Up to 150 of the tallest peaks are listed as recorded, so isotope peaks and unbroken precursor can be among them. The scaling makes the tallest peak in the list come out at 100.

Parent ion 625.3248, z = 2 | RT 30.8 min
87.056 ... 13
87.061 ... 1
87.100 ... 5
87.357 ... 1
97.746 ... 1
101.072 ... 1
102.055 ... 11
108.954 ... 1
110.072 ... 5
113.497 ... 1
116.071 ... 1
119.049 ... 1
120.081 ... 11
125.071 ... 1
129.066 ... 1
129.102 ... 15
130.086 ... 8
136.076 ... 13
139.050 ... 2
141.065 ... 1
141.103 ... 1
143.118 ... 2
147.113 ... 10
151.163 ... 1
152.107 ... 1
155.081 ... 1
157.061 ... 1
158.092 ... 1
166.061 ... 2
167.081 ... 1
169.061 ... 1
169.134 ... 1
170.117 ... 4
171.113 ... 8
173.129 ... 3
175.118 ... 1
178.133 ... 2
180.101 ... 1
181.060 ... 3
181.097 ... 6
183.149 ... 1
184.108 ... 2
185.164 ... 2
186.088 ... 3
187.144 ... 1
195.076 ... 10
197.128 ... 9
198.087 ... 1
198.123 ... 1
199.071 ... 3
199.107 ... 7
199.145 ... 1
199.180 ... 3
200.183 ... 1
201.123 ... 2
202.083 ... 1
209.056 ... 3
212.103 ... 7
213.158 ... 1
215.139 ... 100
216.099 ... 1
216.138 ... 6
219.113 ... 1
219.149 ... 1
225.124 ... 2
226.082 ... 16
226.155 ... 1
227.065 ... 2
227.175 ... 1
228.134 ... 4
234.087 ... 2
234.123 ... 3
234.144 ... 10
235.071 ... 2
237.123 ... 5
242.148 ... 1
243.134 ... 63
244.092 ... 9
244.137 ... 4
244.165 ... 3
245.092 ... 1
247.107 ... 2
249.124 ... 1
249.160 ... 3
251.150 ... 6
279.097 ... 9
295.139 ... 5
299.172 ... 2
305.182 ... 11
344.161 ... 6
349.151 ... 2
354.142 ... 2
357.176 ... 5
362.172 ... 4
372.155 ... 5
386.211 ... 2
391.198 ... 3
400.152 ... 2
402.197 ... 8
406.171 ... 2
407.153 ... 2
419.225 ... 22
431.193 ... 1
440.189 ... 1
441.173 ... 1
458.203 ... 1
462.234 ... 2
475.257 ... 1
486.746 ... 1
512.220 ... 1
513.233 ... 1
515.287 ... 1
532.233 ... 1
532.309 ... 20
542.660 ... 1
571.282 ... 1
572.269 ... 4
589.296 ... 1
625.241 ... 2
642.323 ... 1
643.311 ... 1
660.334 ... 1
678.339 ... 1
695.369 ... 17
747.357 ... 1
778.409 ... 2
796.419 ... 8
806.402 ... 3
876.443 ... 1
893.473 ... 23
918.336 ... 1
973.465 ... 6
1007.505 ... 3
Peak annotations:
* 87.06 = Imm-N
* 102.06 = Imm-E
* 129.10 = y1-H2O+
* 130.09 = y1-NH3+
* 136.08 = Imm-Y
* 147.11 = y1+
* 158.09 = internal NA-CO
* 171.11 = internal PT-CO
* 181.10 = internal PT-H2O
* 184.11 = internal NP-CO
* 186.09 = internal NA
* 199.11 = internal PT
* 212.10 = internal NP
* 215.14 = a2+
* 216.10 = internal EN-CO
* 225.12 = b2-H2O+
* 226.08 = internal EN-H2O
* 228.13 = internal LN
* 234.14 = y2+
* 243.13 = b2+
* 244.09 = internal EN
* 244.14 = b2+ 13C
* 299.17 = internal LNA
* 305.18 = y3+
* 344.16 = internal PTY-H2O
* 357.18 = b3+
* 362.17 = internal PTY
* 391.20 = internal YLN
* 402.20 = y4-NH3+
* 419.23 = y4+
* 462.23 = internal YLNA
* 475.26 = internal PTYL
* 515.29 = y5-NH3+
* 532.31 = y5+
* 589.30 = internal PTYLN
* 660.33 = internal PTYLNA
* 678.34 = y6-NH3+
* 695.37 = y6+
* 778.41 = y7-H2O+
* 796.42 = y7+
* 876.44 = y8-NH3+
* 893.47 = y8+
* 1007.51 = y9+
Best hit: IENPTYLNASK (99%)
Formula: C55H88N14O19
Calculated monoisotopic mass: 1248.6350 Da
Precursor mass error: +0.0 ppm
Matched intensity: 70%
Cleavages seen: 9 of 10
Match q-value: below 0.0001
Taxon: Priestia megaterium
Measured neutral mass: 1248.635 Da
Order taken from the database: I1-E2

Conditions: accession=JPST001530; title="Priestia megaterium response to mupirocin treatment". Sample source (organism): Priestia megaterium NBRC 15308 = ATCC 14581. Recorded for this sample: strain: NBRC 15308 (ATCC 14581). Digestion was done with trypsin. Analysis was carried out on Q Exactive.